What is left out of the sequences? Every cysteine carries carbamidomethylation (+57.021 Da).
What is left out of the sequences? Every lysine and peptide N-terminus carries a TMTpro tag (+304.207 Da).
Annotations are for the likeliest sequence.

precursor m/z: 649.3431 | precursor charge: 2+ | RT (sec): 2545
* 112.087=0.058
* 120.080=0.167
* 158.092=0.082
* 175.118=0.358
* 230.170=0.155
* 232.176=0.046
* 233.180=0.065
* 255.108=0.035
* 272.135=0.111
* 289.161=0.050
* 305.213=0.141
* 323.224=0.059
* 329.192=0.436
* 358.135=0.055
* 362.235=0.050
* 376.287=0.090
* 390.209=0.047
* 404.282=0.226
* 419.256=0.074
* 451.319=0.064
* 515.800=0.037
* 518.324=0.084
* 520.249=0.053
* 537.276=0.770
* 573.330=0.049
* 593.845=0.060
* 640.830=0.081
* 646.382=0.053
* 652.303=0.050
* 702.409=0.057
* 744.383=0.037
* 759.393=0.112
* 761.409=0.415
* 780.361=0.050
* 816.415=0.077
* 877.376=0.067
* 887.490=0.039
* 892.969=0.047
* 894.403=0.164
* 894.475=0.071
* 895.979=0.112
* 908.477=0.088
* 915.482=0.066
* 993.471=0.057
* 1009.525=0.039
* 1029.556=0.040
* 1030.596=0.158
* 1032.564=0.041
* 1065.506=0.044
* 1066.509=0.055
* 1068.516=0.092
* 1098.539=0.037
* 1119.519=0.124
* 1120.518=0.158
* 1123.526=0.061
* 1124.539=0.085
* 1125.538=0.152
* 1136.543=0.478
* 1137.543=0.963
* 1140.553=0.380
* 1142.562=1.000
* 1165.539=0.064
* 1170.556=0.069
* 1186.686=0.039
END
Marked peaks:
112.09: imm. R-NH3
120.08: imm. F
158.09: y1-NH3
175.12: y1
272.14: y2-NH3
289.16: y2
305.21: whole tag
358.14: internal NQD
376.29: a1
390.21: y3
404.28: b1
518.32: b2
520.25: y4-NH3
537.28: y4
640.83: precursor-NH3^2+
646.38: b3
652.30: y5
744.38: b4-NH3
761.41: b4
780.36: y6
877.38: y7-NH3
894.40: y7
908.48: b5
1009.53: b6
Candidates:
1) VNQDFTNR, 99%
Elemental formula: C49[13C]7H89N15[15N]2O18
Monoisotopic mass: 1296.6747 Da
Share of listed intensity explained: 36%
Bonds covered: 7 of 7
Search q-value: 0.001
Measured neutral mass: 1296.672 Da

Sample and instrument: Organism(s): Homo sapiens. Peptides were generated by digestion with trypsin. These are HCD spectra acquired on Orbitrap Exploris 480.